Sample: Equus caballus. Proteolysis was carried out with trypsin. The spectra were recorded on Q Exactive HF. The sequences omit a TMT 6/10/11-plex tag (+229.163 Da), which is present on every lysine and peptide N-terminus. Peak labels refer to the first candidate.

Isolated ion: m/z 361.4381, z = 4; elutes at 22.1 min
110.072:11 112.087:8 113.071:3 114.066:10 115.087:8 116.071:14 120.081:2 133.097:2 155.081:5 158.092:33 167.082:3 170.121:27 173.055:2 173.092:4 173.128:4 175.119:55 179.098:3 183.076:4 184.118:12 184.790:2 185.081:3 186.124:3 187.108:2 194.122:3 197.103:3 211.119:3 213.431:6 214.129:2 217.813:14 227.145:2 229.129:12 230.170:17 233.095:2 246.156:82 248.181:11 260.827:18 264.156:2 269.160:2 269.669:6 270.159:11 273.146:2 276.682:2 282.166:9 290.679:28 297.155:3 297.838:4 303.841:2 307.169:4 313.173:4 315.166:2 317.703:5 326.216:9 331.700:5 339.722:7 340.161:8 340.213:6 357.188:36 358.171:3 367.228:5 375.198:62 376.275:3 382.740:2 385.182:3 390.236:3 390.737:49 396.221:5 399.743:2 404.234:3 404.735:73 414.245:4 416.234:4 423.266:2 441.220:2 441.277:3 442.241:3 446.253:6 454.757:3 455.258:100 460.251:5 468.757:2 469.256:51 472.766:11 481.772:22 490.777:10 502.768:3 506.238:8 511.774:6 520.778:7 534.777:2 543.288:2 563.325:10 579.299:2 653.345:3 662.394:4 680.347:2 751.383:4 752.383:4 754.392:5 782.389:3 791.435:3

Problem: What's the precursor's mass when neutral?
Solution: Neutral mass: 1441.723 Da; formula: (m/z − 1.00728) × 4.

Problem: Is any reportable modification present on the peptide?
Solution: The answer is no.

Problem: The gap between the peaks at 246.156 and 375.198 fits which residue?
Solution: They sit 129.042 apart, and that matches glutamate (E) (residue mass 129.043).

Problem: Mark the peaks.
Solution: 175.119 -> y1+, 246.156 -> y2+, 375.198 -> y3+, 506.238 -> y4+, 367.228 -> b1+, 184.118 -> b1++, 290.679 -> b3++, 194.122 -> b3+++, 340.213 -> b4++, 227.145 -> b4+++, 404.735 -> b5++, 270.159 -> b5+++, 469.256 -> b6++, 313.173 -> b6+++, 534.777 -> b7++, 158.092 -> y1-NH3+, 229.129 -> y2-NH3+, 357.188 -> y3-H2O+, 358.171 -> y3-NH3+, 179.098 -> y3-H2O++, 563.325 -> b3-NH3+, 282.166 -> b3-NH3++, 662.394 -> b4-NH3+, 331.700 -> b4-NH3++, 791.435 -> b5-NH3+, 396.221 -> b5-NH3++, 460.251 -> b6-H2O++, 214.129 -> int(GR), 442.241 -> int(GRVE), 110.072 -> immonium H, 112.087 -> immonium R-NH3, 230.170 -> tag ion

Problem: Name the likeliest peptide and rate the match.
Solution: HGRVEEMEAR
Confidence in the match: near certain, 99%

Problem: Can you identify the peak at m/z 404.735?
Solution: You are looking at b5++ at m/z 404.735, which corresponds to the first 5 residues (HGRVE), charge 2+.

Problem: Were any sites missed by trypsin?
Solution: Missed after R3; count 1.

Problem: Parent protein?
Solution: 5'-AMP-activated protein kinase catalytic subunit alpha-2 (PRKAA2, A0A9L0RF40), residues 137 to 146.

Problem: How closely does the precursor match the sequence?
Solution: Calculation gives m/z 361.4397, hence an error of -4.6 ppm.